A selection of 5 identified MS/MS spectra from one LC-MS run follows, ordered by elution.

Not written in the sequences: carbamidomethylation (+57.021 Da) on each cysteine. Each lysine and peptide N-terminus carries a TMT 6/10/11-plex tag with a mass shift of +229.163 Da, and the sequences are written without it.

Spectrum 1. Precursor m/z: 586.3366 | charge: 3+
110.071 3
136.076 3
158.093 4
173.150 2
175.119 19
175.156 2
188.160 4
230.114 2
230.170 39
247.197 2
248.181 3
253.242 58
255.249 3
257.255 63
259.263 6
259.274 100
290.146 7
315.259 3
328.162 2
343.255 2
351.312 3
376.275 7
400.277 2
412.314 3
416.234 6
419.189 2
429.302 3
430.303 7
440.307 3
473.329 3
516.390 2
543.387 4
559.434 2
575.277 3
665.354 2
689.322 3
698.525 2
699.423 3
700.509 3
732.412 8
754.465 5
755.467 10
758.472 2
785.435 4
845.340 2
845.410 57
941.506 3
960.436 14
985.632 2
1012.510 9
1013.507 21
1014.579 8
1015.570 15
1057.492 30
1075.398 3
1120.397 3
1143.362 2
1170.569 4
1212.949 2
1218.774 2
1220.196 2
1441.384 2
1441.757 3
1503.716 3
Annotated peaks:
175.12 y1
290.15 y2
419.19 y3
575.28 y5
689.32 y6
845.41 y8
960.44 y9
1057.49 y10
1170.57 y11
700.51 b2
158.09 y1-17
559.43 a1
328.16 internal GVNG
230.17 tag ion
Peptide matches: {"KIPN[Deamidated]GVNGVEDR": "99%"}
Protein's organism: Mytilus galloprovincialis

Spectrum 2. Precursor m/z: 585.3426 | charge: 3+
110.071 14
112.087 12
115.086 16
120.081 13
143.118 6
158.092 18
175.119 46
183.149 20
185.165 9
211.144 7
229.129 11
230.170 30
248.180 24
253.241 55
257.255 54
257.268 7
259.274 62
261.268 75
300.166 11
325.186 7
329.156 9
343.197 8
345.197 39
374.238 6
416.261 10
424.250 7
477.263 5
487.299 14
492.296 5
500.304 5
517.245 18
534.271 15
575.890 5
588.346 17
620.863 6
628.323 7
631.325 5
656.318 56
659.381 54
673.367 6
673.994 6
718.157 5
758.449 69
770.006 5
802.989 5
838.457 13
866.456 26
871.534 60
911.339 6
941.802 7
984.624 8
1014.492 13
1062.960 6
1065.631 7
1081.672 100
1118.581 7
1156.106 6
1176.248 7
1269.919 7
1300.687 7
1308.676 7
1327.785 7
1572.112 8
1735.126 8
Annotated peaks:
175.12 y1
416.26 y4
487.30 y5
588.35 y6
659.38 y7
758.45 y8
871.53 y9
984.62 y10
1081.67 y11
345.20 b1
517.25 b3
158.09 y1-17
229.13 y2-17
300.17 y3-17
656.32 b4-17
866.46 b6-17
183.15 internal PI-28
211.14 internal PI
329.16 internal GDR
343.20 internal VATA
112.09 immonium R-17
230.17 tag ion
Peptide matches: {"N[Deamidated]GDRPIIVATAVAAR": "90%"}
Protein's organism: Mytilus galloprovincialis

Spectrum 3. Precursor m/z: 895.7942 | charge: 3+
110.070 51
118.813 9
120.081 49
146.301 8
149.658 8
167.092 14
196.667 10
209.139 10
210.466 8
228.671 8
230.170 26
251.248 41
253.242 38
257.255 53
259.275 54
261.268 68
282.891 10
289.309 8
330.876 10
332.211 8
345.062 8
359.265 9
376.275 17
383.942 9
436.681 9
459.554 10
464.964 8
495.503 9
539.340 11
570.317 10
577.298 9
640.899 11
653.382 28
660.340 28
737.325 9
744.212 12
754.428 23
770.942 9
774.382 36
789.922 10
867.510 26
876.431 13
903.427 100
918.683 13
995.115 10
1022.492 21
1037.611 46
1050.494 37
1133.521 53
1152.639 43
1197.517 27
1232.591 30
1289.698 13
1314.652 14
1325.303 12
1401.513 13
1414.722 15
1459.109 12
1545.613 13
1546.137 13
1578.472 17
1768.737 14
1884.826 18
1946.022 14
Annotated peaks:
376.28 y1
539.34 y2
653.38 y3
754.43 y4
867.51 y5
1037.61 y7
1152.64 y8
1289.70 y9
660.34 b4
774.38 b5
903.43 b6
1050.49 b7
1197.52 b8
1133.52 b8-64
1232.59 b9-64
1022.49 a7
110.07 immonium H
120.08 immonium F
230.17 tag ion
Peptide matches: {"SDLDNEFM[Oxidation]VVHN[Deamidated]GIITNYK selected as M+1": "90%"}
Protein's organism: Mytilus galloprovincialis

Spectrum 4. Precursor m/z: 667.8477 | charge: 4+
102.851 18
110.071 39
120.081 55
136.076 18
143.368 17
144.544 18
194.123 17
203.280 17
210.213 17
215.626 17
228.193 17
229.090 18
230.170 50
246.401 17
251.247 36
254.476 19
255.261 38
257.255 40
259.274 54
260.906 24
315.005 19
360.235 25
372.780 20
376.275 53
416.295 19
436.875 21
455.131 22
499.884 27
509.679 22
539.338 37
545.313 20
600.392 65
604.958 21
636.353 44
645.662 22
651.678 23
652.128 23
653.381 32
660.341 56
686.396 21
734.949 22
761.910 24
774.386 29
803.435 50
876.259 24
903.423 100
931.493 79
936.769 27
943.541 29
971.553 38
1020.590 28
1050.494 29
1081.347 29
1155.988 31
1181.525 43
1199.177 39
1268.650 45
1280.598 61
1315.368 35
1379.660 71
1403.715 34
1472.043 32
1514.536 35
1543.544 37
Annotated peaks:
376.28 y1
539.34 y2
653.38 y3
545.31 b3
660.34 b4
774.39 b5
903.42 b6
1050.49 b7
1181.53 b8
1280.60 b9
1379.66 b10
636.35 y3-17
1020.59 y7-17
110.07 immonium H
120.08 immonium F
136.08 immonium Y
230.17 tag ion
Peptide matches: {"SDLDNEFMVVHN[Deamidated]GIITNYK": "90%"}
Protein's organism: Mytilus galloprovincialis

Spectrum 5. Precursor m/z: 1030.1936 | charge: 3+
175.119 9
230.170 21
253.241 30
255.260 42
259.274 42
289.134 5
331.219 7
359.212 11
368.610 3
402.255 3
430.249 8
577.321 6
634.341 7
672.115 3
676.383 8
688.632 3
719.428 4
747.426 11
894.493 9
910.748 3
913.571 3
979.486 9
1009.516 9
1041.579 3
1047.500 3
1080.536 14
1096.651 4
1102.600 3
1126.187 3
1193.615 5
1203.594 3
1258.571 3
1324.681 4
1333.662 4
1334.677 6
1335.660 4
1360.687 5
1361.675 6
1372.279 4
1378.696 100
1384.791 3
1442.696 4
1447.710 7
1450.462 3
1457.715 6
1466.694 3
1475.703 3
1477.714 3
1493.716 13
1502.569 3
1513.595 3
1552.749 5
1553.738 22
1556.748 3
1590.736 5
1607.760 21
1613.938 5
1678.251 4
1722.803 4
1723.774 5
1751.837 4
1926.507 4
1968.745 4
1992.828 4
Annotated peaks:
175.12 y1
676.38 y6
979.49 y9
1080.54 y10
1193.62 y11
1378.70 y13
1493.72 y14
1607.76 y15
1722.80 y16
359.21 b1
430.25 b2
577.32 b3
634.34 b4
747.43 b5
894.49 b6
1009.52 b7
1457.72 b23^2
289.13 y2-17
1360.69 y13-18
1361.68 y13-17
1475.70 y14-18
1590.74 y15-17
1333.66 b21-18^2
331.22 a1
402.26 a2
719.43 a5
230.17 tag ion
Peptide matches: {"EAFGLFDKDNN[Deamidated]GQITSSELGTVMR": "99%"}

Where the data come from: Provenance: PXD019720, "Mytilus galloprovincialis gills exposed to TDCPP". Organism of origin: Mytilus galloprovincialis. Mediterranean mussels were exposed for 7 and 28 days to seawater (control), an acetone solvent control, or 10 µg/L of the flame retardant TDCPP, and their gill proteomes were compared. Gill protein pools from the six treatments were labelled with TMT 6-plex, with one pool per treatment in each of three multiplexed experiments. Each experiment was split into eight high-pH reversed-phase fractions. Experimental condition: run type: fraction series; material: gills; mixed conditions: control, solvent control (acetone) and TDCPP 10 µg/L at 7 and 28 days; extract: high pH reversed-phase peptide fraction; fraction: fraction 4. Protease used: trypsin. MS/MS acquired on LTQ Orbitrap Elite.